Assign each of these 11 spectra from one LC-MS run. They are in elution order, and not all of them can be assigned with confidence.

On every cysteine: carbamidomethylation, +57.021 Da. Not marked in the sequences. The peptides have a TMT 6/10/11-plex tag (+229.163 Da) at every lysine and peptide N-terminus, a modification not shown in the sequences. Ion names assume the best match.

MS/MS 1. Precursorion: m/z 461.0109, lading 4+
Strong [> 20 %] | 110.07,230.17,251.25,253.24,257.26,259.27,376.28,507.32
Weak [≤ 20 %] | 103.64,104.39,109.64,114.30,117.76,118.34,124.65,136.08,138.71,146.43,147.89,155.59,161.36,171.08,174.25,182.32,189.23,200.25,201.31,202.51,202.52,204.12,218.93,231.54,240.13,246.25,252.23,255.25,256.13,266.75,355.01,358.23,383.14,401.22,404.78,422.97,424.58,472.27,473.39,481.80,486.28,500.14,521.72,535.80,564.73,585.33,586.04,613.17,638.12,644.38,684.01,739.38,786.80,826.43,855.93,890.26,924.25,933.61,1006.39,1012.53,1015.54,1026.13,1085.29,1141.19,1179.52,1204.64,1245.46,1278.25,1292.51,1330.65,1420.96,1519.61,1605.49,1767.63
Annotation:
376.28  y1+
507.32  y2+
644.38  y3+
358.23  b1+
472.27  b2+
826.43  b5-NH3+
256.13  PGT internal
110.07  imm. H
230.17  cleaved tag
Match: QNTNRPGTVHMK
Estimated confidence: 70%
Alternative assignments: none found

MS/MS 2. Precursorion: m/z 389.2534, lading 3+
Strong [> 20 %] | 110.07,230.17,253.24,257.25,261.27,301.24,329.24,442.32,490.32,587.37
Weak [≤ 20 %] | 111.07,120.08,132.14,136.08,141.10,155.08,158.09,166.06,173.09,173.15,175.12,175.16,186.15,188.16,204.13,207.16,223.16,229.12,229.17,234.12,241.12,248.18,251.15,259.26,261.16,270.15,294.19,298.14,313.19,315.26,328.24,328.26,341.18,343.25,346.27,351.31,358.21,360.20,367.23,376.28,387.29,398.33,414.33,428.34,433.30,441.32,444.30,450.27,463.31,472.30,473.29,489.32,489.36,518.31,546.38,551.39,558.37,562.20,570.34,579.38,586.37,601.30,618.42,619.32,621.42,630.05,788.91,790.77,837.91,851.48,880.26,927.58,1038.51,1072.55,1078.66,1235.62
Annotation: none made
Match: unidentified

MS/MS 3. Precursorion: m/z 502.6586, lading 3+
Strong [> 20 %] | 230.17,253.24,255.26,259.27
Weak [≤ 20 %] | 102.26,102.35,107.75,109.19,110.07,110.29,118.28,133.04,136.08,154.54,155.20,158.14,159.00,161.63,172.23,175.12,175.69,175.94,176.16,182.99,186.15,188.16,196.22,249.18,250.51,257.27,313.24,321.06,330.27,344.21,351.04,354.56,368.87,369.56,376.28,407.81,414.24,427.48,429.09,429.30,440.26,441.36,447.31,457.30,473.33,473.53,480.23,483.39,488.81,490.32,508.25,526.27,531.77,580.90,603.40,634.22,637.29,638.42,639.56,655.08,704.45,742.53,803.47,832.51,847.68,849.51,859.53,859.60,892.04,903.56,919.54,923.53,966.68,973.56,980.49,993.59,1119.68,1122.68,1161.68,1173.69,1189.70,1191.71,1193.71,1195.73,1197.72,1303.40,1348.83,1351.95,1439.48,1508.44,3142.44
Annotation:
376.28  y1+
490.32  y2+
603.40  y3+
704.45  y4+
832.51  y5+
919.54  y6+
903.56  b4+
344.21  y4-NH3++
230.17  cleaved tag
Match: KSQTLNK
Estimated confidence: 90%
Alternative assignments: none found
Molecular formula: C58[13C]12H123N14[15N]3O18; Precursor error: -0.4 ppm; Stretches of unproven order: none

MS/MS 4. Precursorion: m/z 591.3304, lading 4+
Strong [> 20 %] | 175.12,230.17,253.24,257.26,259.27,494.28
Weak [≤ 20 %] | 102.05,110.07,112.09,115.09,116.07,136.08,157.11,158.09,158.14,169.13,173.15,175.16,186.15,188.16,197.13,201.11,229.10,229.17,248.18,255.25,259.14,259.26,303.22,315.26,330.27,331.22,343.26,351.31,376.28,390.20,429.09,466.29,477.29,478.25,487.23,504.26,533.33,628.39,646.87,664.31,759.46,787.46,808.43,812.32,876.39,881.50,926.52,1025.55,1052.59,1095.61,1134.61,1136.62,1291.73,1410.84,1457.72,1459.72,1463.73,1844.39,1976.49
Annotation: none made
Match: unassigned

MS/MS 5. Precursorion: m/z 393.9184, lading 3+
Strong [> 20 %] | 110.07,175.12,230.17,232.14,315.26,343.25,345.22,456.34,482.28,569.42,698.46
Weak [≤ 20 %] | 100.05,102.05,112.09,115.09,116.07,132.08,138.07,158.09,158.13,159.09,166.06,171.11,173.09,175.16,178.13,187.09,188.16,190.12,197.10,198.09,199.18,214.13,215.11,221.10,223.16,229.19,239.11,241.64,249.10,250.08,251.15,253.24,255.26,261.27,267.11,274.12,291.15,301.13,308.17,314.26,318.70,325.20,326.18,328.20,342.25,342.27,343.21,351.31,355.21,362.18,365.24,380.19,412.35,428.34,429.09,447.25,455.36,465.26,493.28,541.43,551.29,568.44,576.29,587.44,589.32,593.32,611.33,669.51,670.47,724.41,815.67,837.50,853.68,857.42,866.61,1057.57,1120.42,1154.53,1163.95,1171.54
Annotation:
175.12  y1+
232.14  y2+
345.22  y3+
482.28  y4+
241.64  y4++
611.33  y5+
724.41  y6+
837.50  y7+
343.25  b1+
456.34  b2+
569.42  b3+
698.46  b4+
158.09  y1-NH3+
214.13  y2-H2O+
215.11  y2-NH3+
328.20  y3-NH3+
465.26  y4-NH3+
593.32  y5-H2O+
315.26  a1+
428.34  a2+
541.43  a3+
670.47  a4+
171.11  IG internal
223.16  HI-CO internal
239.11  EH-CO internal
249.10  EH-H2O internal
251.15  HI internal
267.11  EH internal
308.17  HIG internal
362.18  LEH-H2O internal
380.19  LEH internal
493.28  LLEH internal
102.05  imm. E
110.07  imm. H
112.09  imm. R-NH3
230.17  cleaved tag
Match: LLLEHIGR
Estimated confidence: 98%
Alternative assignments: none found
Molecular formula: C51[13C]4H95N14[15N]O13; Precursor error: -0.4 ppm; Stretches of unproven order: none

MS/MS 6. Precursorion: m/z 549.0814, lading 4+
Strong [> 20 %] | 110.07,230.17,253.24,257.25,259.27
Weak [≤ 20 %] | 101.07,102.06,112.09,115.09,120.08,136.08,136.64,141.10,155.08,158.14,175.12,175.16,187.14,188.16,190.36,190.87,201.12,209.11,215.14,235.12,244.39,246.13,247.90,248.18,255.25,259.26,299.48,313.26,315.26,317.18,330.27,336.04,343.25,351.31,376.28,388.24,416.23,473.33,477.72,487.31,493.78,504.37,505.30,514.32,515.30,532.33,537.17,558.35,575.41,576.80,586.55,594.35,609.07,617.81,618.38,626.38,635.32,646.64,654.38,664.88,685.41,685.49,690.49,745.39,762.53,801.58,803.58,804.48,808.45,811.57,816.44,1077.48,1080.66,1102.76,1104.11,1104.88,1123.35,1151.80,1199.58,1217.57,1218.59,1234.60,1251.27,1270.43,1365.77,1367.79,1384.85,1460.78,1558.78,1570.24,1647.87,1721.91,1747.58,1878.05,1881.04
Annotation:
376.28  y1+
416.23  b2+
515.30  b3+
1234.60  b9+
617.81  b9++
1460.78  b11+
654.38  b4-NH3+
808.45  b6-NH3+
1217.57  b9-NH3+
388.24  a2+
487.31  a3+
102.06  imm. E
112.09  imm. R-NH3
136.08  imm. Y
230.17  cleaved tag
Match: GEVRPGMYDILKK
Estimated confidence: 65%
Alternative assignments: none found

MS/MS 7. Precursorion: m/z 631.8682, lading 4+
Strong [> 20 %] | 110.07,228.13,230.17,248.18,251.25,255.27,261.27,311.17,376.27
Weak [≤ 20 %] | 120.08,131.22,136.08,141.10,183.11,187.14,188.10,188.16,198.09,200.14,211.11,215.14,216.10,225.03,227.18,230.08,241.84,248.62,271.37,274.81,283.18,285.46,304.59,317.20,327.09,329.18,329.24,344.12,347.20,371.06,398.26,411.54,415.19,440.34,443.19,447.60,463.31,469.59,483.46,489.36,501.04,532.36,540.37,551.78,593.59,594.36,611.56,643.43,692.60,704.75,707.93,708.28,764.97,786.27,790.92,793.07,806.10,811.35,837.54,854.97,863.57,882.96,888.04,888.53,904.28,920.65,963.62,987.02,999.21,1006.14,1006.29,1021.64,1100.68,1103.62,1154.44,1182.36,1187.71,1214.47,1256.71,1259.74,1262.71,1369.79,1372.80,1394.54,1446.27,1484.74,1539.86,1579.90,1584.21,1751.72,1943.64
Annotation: none made
Match: unassigned

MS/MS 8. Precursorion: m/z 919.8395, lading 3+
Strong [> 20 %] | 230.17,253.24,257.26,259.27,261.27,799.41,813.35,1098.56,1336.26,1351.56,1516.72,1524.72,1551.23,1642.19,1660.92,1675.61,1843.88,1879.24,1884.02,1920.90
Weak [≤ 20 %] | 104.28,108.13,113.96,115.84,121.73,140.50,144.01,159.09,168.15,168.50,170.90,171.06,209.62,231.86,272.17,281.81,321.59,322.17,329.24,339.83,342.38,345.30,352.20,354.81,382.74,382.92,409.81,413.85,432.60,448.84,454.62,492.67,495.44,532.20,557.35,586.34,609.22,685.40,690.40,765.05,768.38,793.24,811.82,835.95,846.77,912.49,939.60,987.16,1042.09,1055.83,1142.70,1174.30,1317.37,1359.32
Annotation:
272.17  y2+
799.41  y8+
912.49  y9+
1098.56  y10+
1516.72  y14+
1843.88  y17+
329.24  b1+
557.35  b3+
352.20  y3-NH3+
159.09  imm. W
230.17  cleaved tag
Match: VIDKPVMTSTEWLSGANTPPR
Estimated confidence: 90%
Alternative assignments: none found
Molecular formula: C117[13C]8H203N29[15N]2O36S; Precursor error: +1.1 ppm; Stretches of unproven order: I2-D3, P5-M7, T8-E11, S14-P19, P20-R21

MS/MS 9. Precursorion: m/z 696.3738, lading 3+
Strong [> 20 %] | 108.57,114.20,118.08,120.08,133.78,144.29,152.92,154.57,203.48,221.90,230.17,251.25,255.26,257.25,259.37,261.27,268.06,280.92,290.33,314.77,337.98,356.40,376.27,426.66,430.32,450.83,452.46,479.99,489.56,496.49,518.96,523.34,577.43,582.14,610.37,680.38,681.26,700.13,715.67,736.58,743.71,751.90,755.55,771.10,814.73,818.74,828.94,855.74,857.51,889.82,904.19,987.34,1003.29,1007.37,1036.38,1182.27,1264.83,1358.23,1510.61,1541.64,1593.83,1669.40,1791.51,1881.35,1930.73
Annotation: none made
Match: not identified

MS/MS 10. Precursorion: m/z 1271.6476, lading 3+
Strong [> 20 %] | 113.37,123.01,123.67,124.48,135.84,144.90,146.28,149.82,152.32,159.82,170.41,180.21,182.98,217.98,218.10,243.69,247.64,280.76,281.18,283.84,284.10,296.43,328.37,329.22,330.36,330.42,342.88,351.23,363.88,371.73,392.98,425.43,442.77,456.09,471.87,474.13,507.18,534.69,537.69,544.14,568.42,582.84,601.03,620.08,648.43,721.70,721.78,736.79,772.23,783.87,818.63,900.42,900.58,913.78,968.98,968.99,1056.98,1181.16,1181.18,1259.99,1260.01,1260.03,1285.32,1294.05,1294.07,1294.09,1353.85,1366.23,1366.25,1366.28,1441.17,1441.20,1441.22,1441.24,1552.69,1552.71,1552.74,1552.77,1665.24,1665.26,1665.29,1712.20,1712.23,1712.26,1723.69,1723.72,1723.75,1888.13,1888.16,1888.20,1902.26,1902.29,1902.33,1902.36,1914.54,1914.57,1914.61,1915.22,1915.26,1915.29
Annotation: none made
Match: no peptide assigned

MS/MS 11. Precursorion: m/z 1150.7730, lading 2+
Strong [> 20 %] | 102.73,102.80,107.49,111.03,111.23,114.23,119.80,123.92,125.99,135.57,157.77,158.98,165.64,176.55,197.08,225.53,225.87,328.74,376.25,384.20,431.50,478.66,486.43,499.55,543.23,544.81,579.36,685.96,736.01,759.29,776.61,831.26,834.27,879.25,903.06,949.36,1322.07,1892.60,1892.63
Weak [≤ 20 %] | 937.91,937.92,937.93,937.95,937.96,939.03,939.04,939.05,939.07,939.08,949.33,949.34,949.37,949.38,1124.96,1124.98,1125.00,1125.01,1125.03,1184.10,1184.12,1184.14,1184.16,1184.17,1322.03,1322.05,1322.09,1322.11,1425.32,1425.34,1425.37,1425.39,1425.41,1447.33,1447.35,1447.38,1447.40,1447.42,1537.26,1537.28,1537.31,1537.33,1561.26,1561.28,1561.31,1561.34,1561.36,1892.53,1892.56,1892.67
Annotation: none made
Match: not identified

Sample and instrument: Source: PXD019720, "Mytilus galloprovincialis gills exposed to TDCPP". Organism: Mytilus galloprovincialis. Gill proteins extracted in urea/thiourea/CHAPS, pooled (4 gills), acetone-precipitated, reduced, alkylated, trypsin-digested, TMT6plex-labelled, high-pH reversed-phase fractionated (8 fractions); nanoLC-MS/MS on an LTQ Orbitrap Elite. The peptides result from digestion with trypsin. What were the spectra measured on? LTQ Orbitrap Elite.